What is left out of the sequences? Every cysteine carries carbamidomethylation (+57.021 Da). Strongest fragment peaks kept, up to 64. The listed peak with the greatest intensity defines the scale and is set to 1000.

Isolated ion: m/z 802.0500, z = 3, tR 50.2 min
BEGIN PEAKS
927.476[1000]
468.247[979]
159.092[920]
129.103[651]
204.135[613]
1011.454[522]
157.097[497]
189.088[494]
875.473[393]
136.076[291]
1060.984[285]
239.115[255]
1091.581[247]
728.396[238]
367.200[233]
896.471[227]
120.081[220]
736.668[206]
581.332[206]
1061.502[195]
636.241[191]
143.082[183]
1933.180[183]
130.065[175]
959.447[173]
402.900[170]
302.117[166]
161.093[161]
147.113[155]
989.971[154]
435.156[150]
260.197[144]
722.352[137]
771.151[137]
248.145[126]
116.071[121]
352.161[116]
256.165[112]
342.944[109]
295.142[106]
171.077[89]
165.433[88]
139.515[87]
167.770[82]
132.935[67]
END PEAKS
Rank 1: GVVSMANN[+0.9840]GPNTNGSQFFITYGK
P(correct): 0.35
Competing matches: GVVSMANNGPNTN[+0.9840]GSQFFITYGK (0.30); GVVSMAN[+0.9840]NGPNTNGSQFFITYGK (0.05); GVVSMANNGPN[+0.9840]TNGSQFFITYGK (0.05)
Identified fragments, taking the likeliest candidate:
147.11: y1
204.14: y2
367.20: y3
468.25: y4
581.33: y5
728.40: y6
875.47: y7
157.10: b2
256.17: b3
129.10: a2
120.08: imm. F
136.08: imm. Y

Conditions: The sample comes from Homo sapiens. Digestion of the proteins employed trypsin. Peptides were fragmented with HCD.